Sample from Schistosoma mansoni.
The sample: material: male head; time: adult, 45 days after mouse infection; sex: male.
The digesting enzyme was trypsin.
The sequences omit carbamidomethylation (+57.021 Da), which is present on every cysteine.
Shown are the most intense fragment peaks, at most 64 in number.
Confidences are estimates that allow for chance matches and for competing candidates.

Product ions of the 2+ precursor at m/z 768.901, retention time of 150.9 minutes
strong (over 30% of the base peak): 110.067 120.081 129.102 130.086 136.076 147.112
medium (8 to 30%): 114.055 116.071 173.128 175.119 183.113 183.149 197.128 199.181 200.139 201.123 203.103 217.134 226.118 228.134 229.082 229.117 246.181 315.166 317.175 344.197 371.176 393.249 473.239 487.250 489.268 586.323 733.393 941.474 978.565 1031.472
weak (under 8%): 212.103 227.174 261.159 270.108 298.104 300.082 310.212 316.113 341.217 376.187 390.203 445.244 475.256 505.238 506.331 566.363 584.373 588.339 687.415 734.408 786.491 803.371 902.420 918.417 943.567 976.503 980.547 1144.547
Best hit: (ac)-ADSDKPFVELFVK - 99%
Monoisotopic mass: 1535.7872 Da; Bond coverage: 9 of 12; Protein match: Putative chloride intracellular channel (G4VGU2); Observed mass: 1535.787 Da
Peak identities: {"y1-H2O": 129.10, "immonium F": 120.08, "y1": 147.11, "y1-NH3": 130.09, "y8": 978.57, "int. FVEL": 489.27, "int. PFVE": 473.24, "b9": 1031.47, "y2": 246.18, "int. PFVEL": 586.32, "b2": 229.08, "int. PFV": 344.20, "b1": 114.06, "int. PFVELF": 733.39, "y3": 393.25, "y4": 506.33, "b10": 1144.55, "int. FVE": 376.19, "b8": 902.42, "int. ELF": 390.20, "b3": 316.11, "b3-H2O": 298.10}